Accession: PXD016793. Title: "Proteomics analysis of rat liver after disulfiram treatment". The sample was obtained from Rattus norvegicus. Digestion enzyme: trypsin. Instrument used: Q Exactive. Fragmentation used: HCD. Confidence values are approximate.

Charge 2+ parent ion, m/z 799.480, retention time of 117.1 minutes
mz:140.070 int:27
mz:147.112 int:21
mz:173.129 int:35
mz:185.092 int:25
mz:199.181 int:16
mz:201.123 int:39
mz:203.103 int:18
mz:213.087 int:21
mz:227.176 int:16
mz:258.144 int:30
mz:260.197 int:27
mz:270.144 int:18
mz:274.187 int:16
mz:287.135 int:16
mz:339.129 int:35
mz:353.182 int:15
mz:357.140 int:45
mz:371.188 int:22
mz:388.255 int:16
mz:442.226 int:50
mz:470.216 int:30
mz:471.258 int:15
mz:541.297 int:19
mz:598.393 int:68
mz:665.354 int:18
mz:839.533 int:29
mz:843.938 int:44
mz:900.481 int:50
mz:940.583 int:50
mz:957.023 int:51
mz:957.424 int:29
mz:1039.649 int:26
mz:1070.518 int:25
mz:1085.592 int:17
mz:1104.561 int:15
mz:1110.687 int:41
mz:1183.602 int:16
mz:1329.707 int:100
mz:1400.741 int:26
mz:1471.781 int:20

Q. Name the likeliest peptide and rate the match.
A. TVTSVAVTGALPIIQK, probability 0.98

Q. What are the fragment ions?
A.
147.11: y1
173.13: a2
201.12: b2
258.14: y2-NH3
371.19: b4-H2O
388.26: y3
541.30: b6-H2O
598.39: y5
839.53: y8
940.58: y9
1039.65: y10
1110.69: y11

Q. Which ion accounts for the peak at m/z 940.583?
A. Assignment for m/z 940.583: y9, i.e. the last 9 residues (TGALPIIQK), charge 1+.

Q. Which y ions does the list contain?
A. y1, y3, y5, y8, y9, y10 and y11.

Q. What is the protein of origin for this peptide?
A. Perilipin (Plin2, A0A8I6AJ35), residues 89 to 104 (other genes whose proteins hold it: 1).